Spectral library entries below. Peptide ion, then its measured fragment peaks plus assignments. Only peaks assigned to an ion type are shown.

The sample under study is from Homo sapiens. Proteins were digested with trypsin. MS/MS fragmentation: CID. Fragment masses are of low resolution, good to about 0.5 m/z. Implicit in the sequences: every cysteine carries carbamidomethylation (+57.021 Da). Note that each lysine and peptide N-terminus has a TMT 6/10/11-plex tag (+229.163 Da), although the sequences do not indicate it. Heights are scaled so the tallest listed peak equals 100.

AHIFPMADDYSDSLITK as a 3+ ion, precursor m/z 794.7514
953.63, 100 (b15++); 888.03, 53 (b14-H2O++);
1004.22, 52 (b16++); 897.07, 39 (b14++);
477.33, 35 (y2); 590.40, 32 (y3);
995.13, 29 (b16-H2O++); 703.60, 25 (y4);
376.32, 23 (y1); 840.56, 23 (b13++);
704.47, 13 (y4 iso1); 785.53, 13 (y12-H2O++);
773.55, 12 (y5-NH3); 698.40, 8 (b4);
739.51, 7 (b11++); 591.35, 7 (y3 iso1);
478.38, 7 (y2 iso1); 377.36, 6 (y1 iso1);
992.65, 6 (y7)
ID confidence: 0.99

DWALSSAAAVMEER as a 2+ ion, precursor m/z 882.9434
1050.51, 100 (y10); 602.33, 91 (b3);
1051.51, 76 (y10 iso1); 715.39, 72 (b4);
1163.64, 69 (y11); 1164.60, 63 (y11 iso1);
1420.71, 61 (y13); 345.26, 61 (b1);
1201.70, 54 (b10); 1234.66, 52 (y12);
1421.72, 46 (y13 iso1); 1102.61, 46 (b9);
1235.74, 45 (y12 iso1); 1031.49, 43 (b8);
531.27, 42 (b2); 805.46, 40 (y7);
1103.63, 39 (b9 iso1); 1202.71, 35 (b10 iso1);
963.44, 34 (y9); 716.35, 34 (b4 iso1);
1461.83, 34 (b12); 960.39, 32 (b7);
802.40, 31 (b5); 304.25, 25 (y2);
603.32, 23 (b3 iso1); 964.51, 21 (y9 iso1);
564.28, 19 (y4)
ID confidence: 0.99

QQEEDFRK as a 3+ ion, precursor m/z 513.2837
340.43, 100 (y3++); 859.39, 34 (b5);
860.37, 13 (b5 iso1); 507.52, 12 (p-H2O+++);
376.33, 9 (y1); 462.41, 7 (y5++);
590.96, 4 (y7++); 397.98, 4 (y4++);
615.35, 3 (b3); 744.39, 3 (b4);
377.32, 2 (y1 iso1)
ID confidence: 0.98